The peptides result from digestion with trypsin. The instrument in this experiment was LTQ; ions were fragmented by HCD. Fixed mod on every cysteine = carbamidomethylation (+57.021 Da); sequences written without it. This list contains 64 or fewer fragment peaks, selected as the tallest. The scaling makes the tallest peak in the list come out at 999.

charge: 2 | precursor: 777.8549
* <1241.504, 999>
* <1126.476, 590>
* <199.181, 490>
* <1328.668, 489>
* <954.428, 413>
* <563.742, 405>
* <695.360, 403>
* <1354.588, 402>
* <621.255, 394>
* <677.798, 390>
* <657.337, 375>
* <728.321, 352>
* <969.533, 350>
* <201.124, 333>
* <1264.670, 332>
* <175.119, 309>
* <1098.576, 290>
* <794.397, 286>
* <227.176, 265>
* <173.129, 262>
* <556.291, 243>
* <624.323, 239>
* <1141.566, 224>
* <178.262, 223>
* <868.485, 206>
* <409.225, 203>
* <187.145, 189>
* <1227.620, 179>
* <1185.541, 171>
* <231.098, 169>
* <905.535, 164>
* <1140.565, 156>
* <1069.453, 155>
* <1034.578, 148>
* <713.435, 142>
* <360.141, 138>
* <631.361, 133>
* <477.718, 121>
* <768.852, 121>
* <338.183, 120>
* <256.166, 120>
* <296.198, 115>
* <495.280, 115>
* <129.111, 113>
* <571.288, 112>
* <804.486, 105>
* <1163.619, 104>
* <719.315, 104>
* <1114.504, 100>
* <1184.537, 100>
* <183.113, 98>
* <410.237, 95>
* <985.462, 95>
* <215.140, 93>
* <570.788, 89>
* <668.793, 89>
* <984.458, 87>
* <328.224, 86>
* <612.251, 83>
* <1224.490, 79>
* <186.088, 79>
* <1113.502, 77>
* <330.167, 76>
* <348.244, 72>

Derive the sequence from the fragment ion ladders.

The precursor, m/z 777.8549 with charge state 2+, has neutral mass 1553.695 Da.

Reading the y ions from the C-terminus, with water plus a proton (19.018) as the start:
y1 175.119: +156.101 = R
y2 338.183: +163.064 = Y
y3 409.225: +71.042 = A
y4 556.291: +147.066 = F
y5 657.337: +101.046 = T
y6 794.397: +137.060 = H
y7 954.428: +160.031 = C(+57.02)
y8 1069.453: +115.025 = D
y9 1126.476: +57.023 = G
y10 1241.504: +115.028 = D
y11 1354.588: +113.084 = L/I
Subtracting the last y ion from MH+: 200.11 = a gap that could be L/I + S, or T + V

These singly charged ions give only part of the sequence: [gap 200.11]LDGDCHTFAYR. I and L are not distinguished.

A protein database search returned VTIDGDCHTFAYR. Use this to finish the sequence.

- VT: calculated 200.116, observed 200.11
Whole peptide: calculated 1553.693 Da, measured 1553.695.

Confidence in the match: 0.99
Peaks accounted for: 1241.50 y10+, 1126.48 y9+, 954.43 y7+, 563.74 y9++, 1354.59 y11+, 621.26 y10++, 677.80 y11++, 657.34 y5+, 728.32 y12++, 201.12 b2+, 175.12 y1+, 794.40 y6+, 173.13 a2+, 556.29 y4+, 409.23 y3+, 187.15 internal-TI-CO, 1069.45 y8+, 477.72 y7++, 768.85 precursor-H2O++, 338.18 y2+, 296.20 b3-H2O+, 719.32 y12-H2O++, 183.11 b2-H2O+, 215.14 internal-TI, 668.79 y11-H2O++, 612.25 y10-H2O++, 330.17 internal-TID